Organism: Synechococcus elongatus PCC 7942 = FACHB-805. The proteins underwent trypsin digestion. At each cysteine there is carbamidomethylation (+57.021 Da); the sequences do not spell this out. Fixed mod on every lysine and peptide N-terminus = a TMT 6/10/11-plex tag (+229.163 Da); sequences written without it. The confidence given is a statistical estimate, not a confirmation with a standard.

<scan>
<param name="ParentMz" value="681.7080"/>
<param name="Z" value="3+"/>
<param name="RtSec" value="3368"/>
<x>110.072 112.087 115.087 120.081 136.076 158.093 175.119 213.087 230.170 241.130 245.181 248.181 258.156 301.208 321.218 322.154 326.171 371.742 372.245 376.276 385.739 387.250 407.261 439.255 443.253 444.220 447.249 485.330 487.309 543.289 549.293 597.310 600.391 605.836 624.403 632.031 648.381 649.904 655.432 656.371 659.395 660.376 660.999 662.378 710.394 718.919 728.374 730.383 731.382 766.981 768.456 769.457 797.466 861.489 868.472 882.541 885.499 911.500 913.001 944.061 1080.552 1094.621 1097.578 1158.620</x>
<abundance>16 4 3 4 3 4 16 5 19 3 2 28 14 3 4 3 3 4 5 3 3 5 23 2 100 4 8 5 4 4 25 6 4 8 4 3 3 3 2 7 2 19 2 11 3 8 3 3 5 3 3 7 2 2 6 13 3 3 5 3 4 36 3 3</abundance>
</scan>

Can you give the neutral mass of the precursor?
M = (m/z − 1.00728) × 3 = 2042.102 Da.

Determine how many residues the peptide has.
It contains 16 residues.

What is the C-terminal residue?
The residue is arginine (R).

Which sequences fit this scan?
{"AALREDPDIILVGEM[+15.9949]R": "near certain"}

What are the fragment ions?
112.087	imm R-NH3
158.093	y1-NH3
175.119	y1
213.087	internal DP
230.170	tag ion
258.156	y2-CH4SO
301.208	b1
321.218	b4 2+
322.154	y2
326.171	internal PDI
372.245	b2
385.739	b5 2+
439.255	internal PDII
443.253	b6 2+
444.220	y4-CH4SO
485.330	b3
543.289	y5-CH4SO
549.293	b8 2+
605.836	b9 2+
624.403	b4-NH3
656.371	y6-CH4SO
660.376	precursor-CH4SO 3+
662.378	b10 2+
718.919	b11 2+
768.456	b12 2+
769.457	y7-CH4SO
861.489	b14 2+
868.472	b6-NH3
882.541	y8-CH4SO
885.499	b6
1080.552	b8-NH3
1094.621	y10-CH4SO
1097.578	b8
1158.620	y10

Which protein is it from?
Twitching motility protein (Synpcc7942_2070, Q31LG9), residues 193 to 208; it is shared, with other genes numbering 1.